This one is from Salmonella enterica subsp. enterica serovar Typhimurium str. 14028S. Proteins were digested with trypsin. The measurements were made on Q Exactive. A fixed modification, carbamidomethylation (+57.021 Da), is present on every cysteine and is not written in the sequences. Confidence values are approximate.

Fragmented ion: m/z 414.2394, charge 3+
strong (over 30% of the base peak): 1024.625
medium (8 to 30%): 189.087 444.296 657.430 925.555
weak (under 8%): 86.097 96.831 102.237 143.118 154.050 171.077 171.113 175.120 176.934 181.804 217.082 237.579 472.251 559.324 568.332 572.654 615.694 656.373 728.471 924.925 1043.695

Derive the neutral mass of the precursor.
Result 1239.696 Da; calc: (m/z − 1.00728) × 3.

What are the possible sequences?
1) SEVRLPN[+0.9840]GVLR [secure]

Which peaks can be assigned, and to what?
ion	m/z
y1	175.120
y4	444.296
y5	559.324
y6	656.373
y8	925.555
y9	1024.625
b2	217.082
b4	472.251
y10-H2O++	568.332
a2	189.087
imm(L/I)	86.097

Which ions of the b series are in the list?
b2 and b4.

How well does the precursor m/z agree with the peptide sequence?
The error is +2.3 ppm relative to the theoretical m/z of 414.2385.

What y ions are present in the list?
y1, y4, y5, y6, y8 and y9.

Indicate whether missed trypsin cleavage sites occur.
1 (after R4).